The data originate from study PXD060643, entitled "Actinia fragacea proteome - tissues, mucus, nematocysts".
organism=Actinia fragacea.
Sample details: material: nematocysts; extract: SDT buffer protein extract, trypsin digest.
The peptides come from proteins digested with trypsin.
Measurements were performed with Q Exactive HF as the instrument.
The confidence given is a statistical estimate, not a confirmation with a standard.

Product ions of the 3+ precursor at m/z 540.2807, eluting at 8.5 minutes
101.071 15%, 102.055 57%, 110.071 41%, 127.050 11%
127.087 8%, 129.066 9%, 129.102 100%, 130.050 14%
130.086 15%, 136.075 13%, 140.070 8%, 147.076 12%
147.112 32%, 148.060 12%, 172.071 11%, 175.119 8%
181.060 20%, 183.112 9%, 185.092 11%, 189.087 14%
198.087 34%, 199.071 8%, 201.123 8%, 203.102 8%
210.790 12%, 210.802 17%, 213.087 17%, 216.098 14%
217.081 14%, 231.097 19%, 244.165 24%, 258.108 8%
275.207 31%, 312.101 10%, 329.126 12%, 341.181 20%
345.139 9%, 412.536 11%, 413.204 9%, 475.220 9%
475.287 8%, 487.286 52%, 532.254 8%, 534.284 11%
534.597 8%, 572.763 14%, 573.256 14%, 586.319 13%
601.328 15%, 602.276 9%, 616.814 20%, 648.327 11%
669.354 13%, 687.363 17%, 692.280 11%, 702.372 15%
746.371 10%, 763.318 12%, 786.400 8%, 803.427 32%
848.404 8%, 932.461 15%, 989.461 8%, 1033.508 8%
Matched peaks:
147.112 y1 +K
275.207 y2 +K
487.286 y4 +PD
601.328 y5 +N
702.372 y6 +T
803.427 y7 +T
932.461 y8 +E
1033.508 y9 +T
586.319 b5
687.363 b6 +T
129.102 y1-H2O
130.086 y1-NH3
786.400 y7-NH3
669.354 b6-H2O
534.284 p-H2O^3
534.597 p-NH3^3
341.181 int. PDK
345.139 int. SEQ
101.071 Imm-Q
102.055 Imm-E
Interpretation: KLSEQTETTNPDKK [almost certain]
Mods: none
Monoisotopic mass: 1617.8210 Da
Explained intensity: 46%
Cleavages seen: 8 of 13
Source protein: protein-serine/threonine phosphatase (LOC116293605, A0A6P8HKL3)
Residues: 482-495
Neutral mass: 1617.820 Da
Order taken from the database: K1-Q5, P11-D12